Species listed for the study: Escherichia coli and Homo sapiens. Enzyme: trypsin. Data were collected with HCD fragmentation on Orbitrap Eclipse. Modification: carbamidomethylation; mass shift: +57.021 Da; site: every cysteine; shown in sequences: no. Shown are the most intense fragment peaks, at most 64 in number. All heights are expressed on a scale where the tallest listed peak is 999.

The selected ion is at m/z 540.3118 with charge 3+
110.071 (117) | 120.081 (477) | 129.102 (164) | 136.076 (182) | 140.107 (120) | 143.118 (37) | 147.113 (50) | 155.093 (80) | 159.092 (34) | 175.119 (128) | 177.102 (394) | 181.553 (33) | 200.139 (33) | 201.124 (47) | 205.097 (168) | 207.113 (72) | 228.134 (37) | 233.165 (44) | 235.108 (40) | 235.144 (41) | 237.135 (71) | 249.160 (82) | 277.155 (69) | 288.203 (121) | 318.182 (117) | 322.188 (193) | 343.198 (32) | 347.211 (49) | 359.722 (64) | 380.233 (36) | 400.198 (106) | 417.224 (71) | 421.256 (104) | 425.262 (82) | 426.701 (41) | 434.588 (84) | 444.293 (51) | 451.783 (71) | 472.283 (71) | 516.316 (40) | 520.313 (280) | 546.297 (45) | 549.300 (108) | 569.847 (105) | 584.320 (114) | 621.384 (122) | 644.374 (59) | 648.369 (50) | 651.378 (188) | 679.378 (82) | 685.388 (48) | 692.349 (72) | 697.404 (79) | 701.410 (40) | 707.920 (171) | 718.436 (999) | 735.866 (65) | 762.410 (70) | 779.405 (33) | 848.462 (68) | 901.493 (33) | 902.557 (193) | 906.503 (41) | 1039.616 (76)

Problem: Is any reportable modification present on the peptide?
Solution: Yes. Present: propionylation on K7.

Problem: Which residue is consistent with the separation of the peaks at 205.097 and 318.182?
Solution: Subtraction gives 113.085, which matches the residue mass of leucine or isoleucine (L/I) (113.084).

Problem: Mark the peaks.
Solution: {"immonium H": 110.071, "immonium F": 120.081, "immonium Y": 136.076, "y1": 175.119, "a2": 177.102, "b2": 205.097, "internal VH": 237.135, "internal IY-CO": 249.160, "internal IY": 277.155, "y2": 288.203, "b3": 318.182, "internal HK[Propionyl]": 322.188, "y6++": 359.722, "internal YVH": 400.198, "internal VHK[Propionyl]": 421.256, "y3": 425.262, "y10+++": 434.588, "y7++": 451.783, "y11+++": 472.283, "y8++": 520.313, "y9++": 569.847, "internal YVHK[Propionyl]": 584.320, "y5": 621.384, "y10++": 651.378, "y6-NH3": 701.410, "y11++": 707.920, "y6": 718.436, "b7": 901.493, "y7": 902.557, "y8": 1039.616}

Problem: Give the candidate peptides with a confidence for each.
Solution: GFIYVHK[Propionyl]PPVHIR
Confidence: high
Competing matches: none found